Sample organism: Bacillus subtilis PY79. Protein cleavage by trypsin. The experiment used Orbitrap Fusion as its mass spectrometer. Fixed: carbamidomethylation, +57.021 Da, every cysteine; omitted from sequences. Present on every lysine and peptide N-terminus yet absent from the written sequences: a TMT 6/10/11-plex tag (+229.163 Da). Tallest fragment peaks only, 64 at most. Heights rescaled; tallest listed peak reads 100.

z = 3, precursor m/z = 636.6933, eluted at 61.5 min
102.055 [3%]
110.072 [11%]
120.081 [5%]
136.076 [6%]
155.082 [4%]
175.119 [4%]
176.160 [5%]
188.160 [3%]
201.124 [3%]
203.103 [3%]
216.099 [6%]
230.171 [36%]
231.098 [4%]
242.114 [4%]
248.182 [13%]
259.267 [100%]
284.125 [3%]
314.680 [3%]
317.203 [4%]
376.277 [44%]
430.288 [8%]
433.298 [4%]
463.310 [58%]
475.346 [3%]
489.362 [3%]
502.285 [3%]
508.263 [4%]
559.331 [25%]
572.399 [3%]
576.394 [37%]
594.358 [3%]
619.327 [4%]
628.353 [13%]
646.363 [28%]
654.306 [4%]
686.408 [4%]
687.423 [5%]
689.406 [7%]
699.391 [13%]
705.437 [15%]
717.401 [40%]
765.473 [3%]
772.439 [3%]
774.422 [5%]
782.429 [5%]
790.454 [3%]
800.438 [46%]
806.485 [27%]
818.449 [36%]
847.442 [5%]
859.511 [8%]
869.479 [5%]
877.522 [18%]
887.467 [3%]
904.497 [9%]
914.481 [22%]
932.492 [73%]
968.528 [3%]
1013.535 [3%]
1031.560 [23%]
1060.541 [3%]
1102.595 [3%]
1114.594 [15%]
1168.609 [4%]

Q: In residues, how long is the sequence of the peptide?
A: Length: 14 residues.

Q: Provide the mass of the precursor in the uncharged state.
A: 1907.058 Da [(m/z − 1.00728) × 3].

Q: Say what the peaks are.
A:
y1 376.277
y2 463.310
y3 576.394
y4 705.437
y5 806.485
y6 877.522
b1 317.203
b2 430.288
b3 559.331
b4 646.363
b5 717.401
b6 818.449
b7 932.492
b8 1031.560
b9 1102.595
y4-H2O 687.423
y6-H2O 859.511
b4-H2O 628.353
b5-H2O 699.391
b6-H2O 800.438
b7-H2O 914.481
a5 689.406
a6 790.454
a7 904.497
internal-LS 201.124
internal-TE-CO 203.103
internal-TN 216.099
internal-TE 231.098
E immonium 102.055
cleaved tag 230.171

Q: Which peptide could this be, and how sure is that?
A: SIESATNVATELSK (confidence 0.99)